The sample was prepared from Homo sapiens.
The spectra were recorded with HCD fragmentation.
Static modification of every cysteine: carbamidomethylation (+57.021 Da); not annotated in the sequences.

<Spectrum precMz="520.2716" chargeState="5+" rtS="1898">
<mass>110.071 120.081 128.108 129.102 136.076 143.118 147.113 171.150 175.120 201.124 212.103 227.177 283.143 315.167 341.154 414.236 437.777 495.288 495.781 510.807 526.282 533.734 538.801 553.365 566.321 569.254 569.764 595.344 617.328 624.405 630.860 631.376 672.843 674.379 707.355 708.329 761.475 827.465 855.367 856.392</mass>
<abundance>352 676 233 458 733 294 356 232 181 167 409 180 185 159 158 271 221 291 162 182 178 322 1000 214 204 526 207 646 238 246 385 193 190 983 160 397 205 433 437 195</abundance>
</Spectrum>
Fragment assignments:
  538.801 y9 2+
  674.379 y12 2+
  595.344 y10 2+
  569.254 b11 2+
  855.367 b8
  212.103 internal PN
  708.329 b7
  630.860 y11 2+
  110.071 imm H
  533.734 b10 2+
  143.118 a2
  495.288 y8 2+
  624.405 y5
  437.777 y7 2+
  553.365 y4
  283.143 internal PNA
  175.120 y1
  201.124 internal LS
  707.355 y19 3+
Peptide call: AVAHVDDM[Oxidation]PNALSALSDLHAHKLR
Confidence: 99%
Calculated monoisotopic mass: 2596.3180 Da
Bond coverage: 14 of 23
From protein: Hemoglobin subunit alpha (HBA1, P69905)
Protein's organism: Homo sapiens
Neutral mass: 2596.322 Da
Residues whose order the peaks leave open: A1-V5, P9-N10, L18-H19, H21-L23